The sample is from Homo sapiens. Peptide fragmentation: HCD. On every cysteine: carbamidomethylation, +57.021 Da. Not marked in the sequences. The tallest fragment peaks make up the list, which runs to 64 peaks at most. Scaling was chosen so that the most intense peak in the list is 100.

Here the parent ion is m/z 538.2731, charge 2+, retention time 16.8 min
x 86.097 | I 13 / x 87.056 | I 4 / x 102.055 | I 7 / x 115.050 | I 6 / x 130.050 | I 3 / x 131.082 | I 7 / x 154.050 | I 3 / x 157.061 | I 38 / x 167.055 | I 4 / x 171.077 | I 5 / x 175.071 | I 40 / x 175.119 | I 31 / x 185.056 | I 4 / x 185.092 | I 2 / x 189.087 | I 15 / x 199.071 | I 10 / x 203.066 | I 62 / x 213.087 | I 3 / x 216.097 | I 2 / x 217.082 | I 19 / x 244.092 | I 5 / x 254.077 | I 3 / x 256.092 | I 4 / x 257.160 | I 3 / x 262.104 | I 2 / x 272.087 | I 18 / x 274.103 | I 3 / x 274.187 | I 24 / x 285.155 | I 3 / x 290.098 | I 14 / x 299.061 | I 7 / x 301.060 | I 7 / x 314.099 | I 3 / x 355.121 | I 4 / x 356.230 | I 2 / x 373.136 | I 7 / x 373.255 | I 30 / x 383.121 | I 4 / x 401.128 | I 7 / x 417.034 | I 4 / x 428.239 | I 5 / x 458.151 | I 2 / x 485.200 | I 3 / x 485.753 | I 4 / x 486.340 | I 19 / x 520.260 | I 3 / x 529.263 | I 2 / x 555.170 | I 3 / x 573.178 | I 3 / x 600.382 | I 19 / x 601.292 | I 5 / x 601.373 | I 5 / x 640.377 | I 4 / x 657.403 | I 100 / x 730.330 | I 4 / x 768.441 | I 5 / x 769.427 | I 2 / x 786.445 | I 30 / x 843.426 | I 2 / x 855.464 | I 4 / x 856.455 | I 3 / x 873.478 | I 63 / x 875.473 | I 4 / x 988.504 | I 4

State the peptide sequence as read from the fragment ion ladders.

Taking the precursor at m/z 538.2731 with its charge of 2+, we get a neutral mass of 1074.532 Da.

With water plus a proton (19.018) as the starting point, the y ladder from the C-terminus reads:
y1 175.119: +156.101 = R
y2 274.187: +99.068 = V
y3 373.255: +99.068 = V
y4 486.340: +113.085 = L/I
y5 600.382: +114.042 = N
y6 657.403: +57.021 = G
y7 786.445: +129.042 = E
y8 873.478: +87.033 = S
y9 988.504: +115.026 = D
Intact peptide (MH+) less the final y ion: 87.03 = S

b ladder as read from the N-terminus, with a proton (1.007) as the base:
b2 203.066: +202.059 = possibly A + M, or D + S
b3 290.098: +87.032 = S

Record: peptide SDSEGNLVVR, matched; mass 1074.531 Da, calculated. These steps cannot tell L from I.

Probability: 99%
Fragment annotation: 86.097 -> immonium L/I; 87.056 -> immonium N; 102.055 -> immonium E; 175.071 -> a2; 175.119 -> y1; 185.056 -> b2-H2O; 189.087 -> internal SE-CO; 199.071 -> internal SE-H2O; 203.066 -> b2; 217.082 -> internal SE; 256.092 -> internal SEG-H2O; 257.160 -> y2-NH3; 262.104 -> a3; 272.087 -> b3-H2O; 274.103 -> internal SEG; 274.187 -> y2; 285.155 -> internal GNL; 290.098 -> b3; 356.230 -> y3-NH3; 373.255 -> y3; 401.128 -> b4-H2O; 428.239 -> y8-H2O^2+; 458.151 -> b5-H2O; 485.753 -> y9-H2O^2+; 486.340 -> y4; 529.263 -> precursor-H2O^2+; 573.178 -> b6-NH3; 600.382 -> y5; 640.377 -> y6-NH3; 657.403 -> y6; 768.441 -> y7-H2O; 786.445 -> y7; 855.464 -> y8-H2O; 856.455 -> y8-NH3; 873.478 -> y8; 988.504 -> y9